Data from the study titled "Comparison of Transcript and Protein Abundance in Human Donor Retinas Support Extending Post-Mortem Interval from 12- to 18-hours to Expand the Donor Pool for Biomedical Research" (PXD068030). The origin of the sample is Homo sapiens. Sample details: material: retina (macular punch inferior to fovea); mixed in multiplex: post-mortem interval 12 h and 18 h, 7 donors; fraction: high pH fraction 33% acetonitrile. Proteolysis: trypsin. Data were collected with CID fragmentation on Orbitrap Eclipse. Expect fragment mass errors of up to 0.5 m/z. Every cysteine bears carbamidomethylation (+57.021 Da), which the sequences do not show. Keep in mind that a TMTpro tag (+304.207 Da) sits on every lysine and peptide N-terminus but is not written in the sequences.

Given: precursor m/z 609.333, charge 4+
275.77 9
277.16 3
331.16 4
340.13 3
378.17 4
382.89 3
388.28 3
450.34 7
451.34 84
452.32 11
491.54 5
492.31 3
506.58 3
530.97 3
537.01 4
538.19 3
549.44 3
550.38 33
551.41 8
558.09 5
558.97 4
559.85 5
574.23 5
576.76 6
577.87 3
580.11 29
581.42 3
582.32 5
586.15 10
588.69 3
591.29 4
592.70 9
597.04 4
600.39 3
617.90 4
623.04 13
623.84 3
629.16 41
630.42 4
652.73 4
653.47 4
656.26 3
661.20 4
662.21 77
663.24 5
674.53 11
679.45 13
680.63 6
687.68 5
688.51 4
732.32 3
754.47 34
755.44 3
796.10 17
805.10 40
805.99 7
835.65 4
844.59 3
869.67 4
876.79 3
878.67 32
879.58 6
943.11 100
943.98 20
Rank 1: VFAAAAFDHICTFEVK (prob. 0.99)
Elemental formula: C101[13C]14H174N22[15N]4O29S | Theoretical neutral mass: 2433.3012 Da | Neutral mass: 2433.303 Da | Residues the ladder does not order: V1-A6, F7-I10
Annotation: y1 at 451.34 | y2 at 550.38 | y2++ at 275.77 | y3 at 679.45 | b6 at 835.65 | b10++ at 674.53 | b11++ at 754.47 | b12++ at 805.10 | b13++ at 878.67 | b12-H2O++ at 796.10 | y1 iso1 at 452.32 | y3 iso1 at 680.63